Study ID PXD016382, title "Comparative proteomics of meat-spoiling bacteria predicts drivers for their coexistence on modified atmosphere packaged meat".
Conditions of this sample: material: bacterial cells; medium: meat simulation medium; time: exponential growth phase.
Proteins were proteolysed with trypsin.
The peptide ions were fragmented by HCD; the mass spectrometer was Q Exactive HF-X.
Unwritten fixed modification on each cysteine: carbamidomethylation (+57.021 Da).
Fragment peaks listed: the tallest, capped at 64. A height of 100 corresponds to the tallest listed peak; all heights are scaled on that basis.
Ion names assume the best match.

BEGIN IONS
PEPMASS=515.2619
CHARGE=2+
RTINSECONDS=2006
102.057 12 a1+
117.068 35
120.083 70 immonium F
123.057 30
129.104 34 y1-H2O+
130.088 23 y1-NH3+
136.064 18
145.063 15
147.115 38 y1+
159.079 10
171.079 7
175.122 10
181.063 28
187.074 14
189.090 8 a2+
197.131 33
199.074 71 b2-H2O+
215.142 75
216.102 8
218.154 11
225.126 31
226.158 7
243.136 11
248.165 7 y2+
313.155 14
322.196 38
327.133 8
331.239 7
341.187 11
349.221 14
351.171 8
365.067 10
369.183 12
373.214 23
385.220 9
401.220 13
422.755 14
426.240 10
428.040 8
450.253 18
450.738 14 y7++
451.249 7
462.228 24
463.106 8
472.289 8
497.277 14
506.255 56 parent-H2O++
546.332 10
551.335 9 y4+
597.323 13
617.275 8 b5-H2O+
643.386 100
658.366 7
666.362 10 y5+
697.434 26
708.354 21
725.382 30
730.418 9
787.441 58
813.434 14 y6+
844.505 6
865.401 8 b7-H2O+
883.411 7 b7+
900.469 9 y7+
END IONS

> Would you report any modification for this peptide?
None to report.

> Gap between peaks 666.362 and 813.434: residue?
For a gap of 147.072, the match is phenylalanine (F), with residue mass 147.068.

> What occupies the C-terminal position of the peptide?
K, lysine.

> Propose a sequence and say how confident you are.
ESFDRFTK 0.99

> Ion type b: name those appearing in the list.
b7.